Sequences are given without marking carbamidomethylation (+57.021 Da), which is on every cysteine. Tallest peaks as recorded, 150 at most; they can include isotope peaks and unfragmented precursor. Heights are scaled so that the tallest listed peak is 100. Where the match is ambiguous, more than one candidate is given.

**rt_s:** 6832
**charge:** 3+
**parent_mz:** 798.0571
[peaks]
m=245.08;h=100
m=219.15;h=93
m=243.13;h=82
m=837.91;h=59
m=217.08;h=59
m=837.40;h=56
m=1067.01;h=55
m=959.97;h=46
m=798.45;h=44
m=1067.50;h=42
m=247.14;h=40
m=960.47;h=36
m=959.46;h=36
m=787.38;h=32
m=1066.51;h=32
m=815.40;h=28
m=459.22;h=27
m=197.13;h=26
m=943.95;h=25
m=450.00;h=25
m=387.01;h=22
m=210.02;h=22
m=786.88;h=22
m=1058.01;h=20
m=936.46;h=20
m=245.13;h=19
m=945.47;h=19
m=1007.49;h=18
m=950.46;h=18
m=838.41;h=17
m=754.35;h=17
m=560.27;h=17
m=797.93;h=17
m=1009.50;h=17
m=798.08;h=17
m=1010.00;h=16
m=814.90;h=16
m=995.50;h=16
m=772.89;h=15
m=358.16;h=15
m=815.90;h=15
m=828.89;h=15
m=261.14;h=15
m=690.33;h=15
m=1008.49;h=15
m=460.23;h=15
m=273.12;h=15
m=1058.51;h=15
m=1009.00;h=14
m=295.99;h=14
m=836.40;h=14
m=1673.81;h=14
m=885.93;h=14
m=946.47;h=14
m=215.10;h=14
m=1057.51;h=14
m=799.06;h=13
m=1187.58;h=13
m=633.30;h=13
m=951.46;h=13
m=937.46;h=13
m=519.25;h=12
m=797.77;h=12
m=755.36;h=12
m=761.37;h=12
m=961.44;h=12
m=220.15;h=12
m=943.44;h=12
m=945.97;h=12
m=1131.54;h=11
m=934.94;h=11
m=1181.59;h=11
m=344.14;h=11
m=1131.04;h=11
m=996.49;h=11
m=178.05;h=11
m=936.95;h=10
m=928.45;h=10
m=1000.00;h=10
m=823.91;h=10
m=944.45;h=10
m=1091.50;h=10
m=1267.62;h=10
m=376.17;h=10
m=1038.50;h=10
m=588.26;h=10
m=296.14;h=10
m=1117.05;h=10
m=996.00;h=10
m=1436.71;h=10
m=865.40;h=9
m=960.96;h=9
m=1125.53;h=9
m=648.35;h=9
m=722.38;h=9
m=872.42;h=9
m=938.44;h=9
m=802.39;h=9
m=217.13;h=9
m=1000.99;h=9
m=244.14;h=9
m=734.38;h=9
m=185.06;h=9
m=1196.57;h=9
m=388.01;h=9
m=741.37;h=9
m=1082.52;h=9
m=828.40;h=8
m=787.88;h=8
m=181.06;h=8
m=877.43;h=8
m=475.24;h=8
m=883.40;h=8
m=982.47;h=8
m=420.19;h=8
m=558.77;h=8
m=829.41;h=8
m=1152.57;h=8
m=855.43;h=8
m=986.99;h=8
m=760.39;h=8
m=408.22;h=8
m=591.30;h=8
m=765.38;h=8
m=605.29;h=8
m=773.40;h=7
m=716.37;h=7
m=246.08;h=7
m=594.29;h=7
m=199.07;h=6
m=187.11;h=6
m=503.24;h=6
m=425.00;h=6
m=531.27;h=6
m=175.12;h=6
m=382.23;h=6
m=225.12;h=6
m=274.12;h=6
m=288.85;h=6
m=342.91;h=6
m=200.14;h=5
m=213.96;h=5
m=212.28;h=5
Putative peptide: FVSGQKSMAASGNLGHTPFVDEL
Match probability: 98%
Mods: none | Calculated monoisotopic mass: 2391.1529 Da | Error: -1.4 ppm | Explained intensity: 47% | Bond coverage: 13 of 22 | From protein: Cytochrome b-c1 complex subunit 2, mitochondrial (UQCRC2, P22695)
Explained peaks:
219.15,a_2
220.15,a_2 13C
243.13,y_2-H2O
244.14,y_2-H2O 13C
247.14,b_2
261.14,y_2
273.12,int(SGQ)
274.12,int(MAA)
296.14,int(GHT)
344.14,int(VDE)
358.16,y_3-H2O
376.17,y_3
459.22,int(PFVD)
460.23,int(PFVD) 13C
475.24,y_4
519.25,b_5
588.26,int(PFVDE)
633.30,b_13++
716.37,b_7-H2O
734.38,b_7
755.36,y_15-H2O++
786.88,b_16++
787.38,b_16++ 13C
787.88,b_16++ 13C2
802.39,y_7-H2O
828.40,b_17-H2O++
828.89,b_17-NH3++
837.40,b_17++
837.91,b_17++ 13C
838.41,b_17++ 13C2
885.93,b_18++
928.45,y_18-H2O++
936.46,b_9
937.46,b_9 13C
950.46,b_19-H2O++
959.46,b_19++
959.97,b_19++ 13C
960.47,b_19++ 13C2
1000.00,b_20-H2O++
1007.49,b_10
1008.49,b_10 13C
1009.50,b_10 13C2
1057.51,b_21-H2O++
1058.01,b_21-NH3++
1058.51,b_21-NH3++ 13C
1066.51,b_21++
1067.01,b_21++ 13C
1131.04,b_22++
1131.54,b_22++ 13C
1196.57,precursor++
1673.81,b_17

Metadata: The study's record names Homo sapiens and Mus musculus. Digestion: trypsin. Instrument for these spectra: Q Exactive.